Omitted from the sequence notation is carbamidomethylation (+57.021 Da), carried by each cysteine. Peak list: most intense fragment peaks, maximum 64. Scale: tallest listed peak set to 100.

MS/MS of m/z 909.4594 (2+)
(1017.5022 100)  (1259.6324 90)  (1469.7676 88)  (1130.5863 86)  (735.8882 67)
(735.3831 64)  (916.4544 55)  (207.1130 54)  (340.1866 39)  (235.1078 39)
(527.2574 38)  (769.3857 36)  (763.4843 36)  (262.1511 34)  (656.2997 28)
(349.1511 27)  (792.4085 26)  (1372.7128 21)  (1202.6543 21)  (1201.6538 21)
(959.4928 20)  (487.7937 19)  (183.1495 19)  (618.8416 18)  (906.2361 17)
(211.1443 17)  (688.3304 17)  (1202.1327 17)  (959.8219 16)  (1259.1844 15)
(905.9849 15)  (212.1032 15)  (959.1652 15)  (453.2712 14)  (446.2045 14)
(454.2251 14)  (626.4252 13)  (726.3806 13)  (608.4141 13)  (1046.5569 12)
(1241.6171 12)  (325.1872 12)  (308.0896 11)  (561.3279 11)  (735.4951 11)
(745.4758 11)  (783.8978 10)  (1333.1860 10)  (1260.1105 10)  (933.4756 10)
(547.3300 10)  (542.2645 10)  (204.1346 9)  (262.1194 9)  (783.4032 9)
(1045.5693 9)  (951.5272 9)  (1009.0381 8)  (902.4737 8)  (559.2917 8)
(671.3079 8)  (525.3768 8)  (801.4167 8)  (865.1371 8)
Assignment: SFNPLELTFLEGEHGK - confident
PTMs: none
Chemical formula: C83H124N20O26
Matched intensity: 70%
Cleavages seen: 11 of 15
Measured neutral mass: 1816.904 Da
Order taken from the database: S1-F2, G12-H14, G15-K16
Annotated peaks: int(PL-CO) at 183.1495; y2 at 204.1346; a2 at 207.1130; int(PL) at 211.1443; int(NP) at 212.1032; b2 at 235.1078; int(FN) at 262.1194; int(NPL) at 325.1872; int(PLE) at 340.1866; b3 at 349.1511; b4 at 446.2045; int(PLEL) at 453.2712; y5 at 527.2574; b5-NH3 at 542.2645; b5 at 559.2917; y6 at 656.2997; b6-NH3 at 671.3079; b6 at 688.3304; y13-H2O++ at 726.3806; y13++ at 735.3831; y13++ iso1 at 735.8882; y7 at 769.3857; b7-H2O at 783.4032; y14-NH3++ at 783.8978; y14++ at 792.4085; b7 at 801.4167; y8 at 916.4544; y9 at 1017.5022; y10 at 1130.5863; y11-H2O at 1241.6171; y11 at 1259.6324; y12 at 1372.7128; y13 at 1469.7676

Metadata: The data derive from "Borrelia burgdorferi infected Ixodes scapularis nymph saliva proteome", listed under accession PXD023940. Conditions of this sample: organism: Ixodes scapularis; material: saliva. The peptides come from proteins digested with trypsin. MS/MS acquired on Q Exactive.